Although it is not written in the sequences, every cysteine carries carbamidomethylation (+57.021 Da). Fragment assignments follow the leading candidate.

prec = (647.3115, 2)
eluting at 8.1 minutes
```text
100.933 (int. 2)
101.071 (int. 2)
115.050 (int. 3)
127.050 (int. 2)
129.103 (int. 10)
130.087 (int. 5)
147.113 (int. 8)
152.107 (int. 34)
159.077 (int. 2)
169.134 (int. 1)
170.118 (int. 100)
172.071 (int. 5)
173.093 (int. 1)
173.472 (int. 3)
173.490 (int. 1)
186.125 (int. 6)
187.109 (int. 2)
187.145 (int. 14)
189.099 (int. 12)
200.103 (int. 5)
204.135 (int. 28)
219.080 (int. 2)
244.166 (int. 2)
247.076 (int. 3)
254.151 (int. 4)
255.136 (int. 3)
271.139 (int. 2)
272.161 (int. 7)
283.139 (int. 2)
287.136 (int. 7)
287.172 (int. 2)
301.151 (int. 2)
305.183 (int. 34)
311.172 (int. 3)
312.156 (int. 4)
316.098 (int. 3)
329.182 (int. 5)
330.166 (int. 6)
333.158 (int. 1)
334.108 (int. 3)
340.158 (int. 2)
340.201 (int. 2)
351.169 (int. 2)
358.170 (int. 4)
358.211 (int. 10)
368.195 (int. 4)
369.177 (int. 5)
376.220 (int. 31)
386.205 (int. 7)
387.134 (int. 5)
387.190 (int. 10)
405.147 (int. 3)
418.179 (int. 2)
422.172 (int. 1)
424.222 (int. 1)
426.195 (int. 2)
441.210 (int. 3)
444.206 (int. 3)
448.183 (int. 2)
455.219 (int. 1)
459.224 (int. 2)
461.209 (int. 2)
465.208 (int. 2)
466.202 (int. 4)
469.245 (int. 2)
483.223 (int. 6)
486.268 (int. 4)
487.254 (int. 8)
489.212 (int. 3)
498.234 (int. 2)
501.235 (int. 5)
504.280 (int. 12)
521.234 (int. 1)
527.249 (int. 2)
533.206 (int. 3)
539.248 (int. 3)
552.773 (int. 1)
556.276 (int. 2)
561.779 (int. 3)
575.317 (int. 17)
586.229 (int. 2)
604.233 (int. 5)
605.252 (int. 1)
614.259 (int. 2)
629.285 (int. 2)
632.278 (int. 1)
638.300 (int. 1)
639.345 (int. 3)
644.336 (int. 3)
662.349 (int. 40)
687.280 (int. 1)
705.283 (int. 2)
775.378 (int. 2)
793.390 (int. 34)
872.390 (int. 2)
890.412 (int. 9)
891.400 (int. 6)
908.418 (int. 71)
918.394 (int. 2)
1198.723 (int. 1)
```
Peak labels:
147.11 → y(1) +K
204.14 → y(2) +G
305.18 → y(3) +T
376.22 → y(4) +A
504.28 → y(5) +Q
575.32 → y(6) +A
662.35 → y(7) +S
793.39 → y(8) +M
908.42 → y(9) +D
561.78 → y(10)++ +K(+86.04)
115.05 → b(2) +GG
172.07 → b(3) +G
386.21 → b(4) +K(+86.04)
501.24 → b(5) +D
632.28 → b(6) +M
918.39 → b(9) +SAQ
129.10 → y(1)-H2O
130.09 → y(1)-NH3
186.13 → y(2)-H2O
187.11 → y(2)-NH3
287.17 → y(3)-H2O
358.21 → y(4)-H2O
486.27 → y(5)-H2O
487.25 → y(5)-NH3
644.34 → y(7)-H2O
775.38 → y(8)-H2O
890.41 → y(9)-H2O
552.77 → y(10)-H2O++
368.20 → b(4)-H2O
369.18 → b(4)-NH3
483.22 → b(5)-H2O
614.26 → b(6)-H2O
638.30 → prec-H2O++
159.08 → int. SA
173.09 → int. AT
200.10 → int. AQ
219.08 → int. MS
244.17 → int. GK(+86.04)-CO
247.08 → int. DM
271.14 → int. AQA
272.16 → int. GK(+86.04)
283.14 → int. QAT-H2O
287.14 → int. SAQ
301.15 → int. QAT
316.10 → int. DMS-H2O
329.18 → int. GGK(+86.04)
330.17 → int. K(+86.04)D
334.11 → int. DMS
387.19 → int. GK(+86.04)D
405.15 → int. DMSA
418.18 → int. MSAQ
461.21 → int. K(+86.04)DM
101.07 → imm. Q
Peptide candidates: {"GGGK(+86.04)DMSAQATGK": 0.90}
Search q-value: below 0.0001
Measured neutral mass: 1292.608 Da

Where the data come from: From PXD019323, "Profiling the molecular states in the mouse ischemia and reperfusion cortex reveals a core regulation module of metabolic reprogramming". The sample material stems from Mus musculus. The protein sample was treated with trypsin for digestion. Note that the data were acquired on Q Exactive Plus with HCD fragmentation.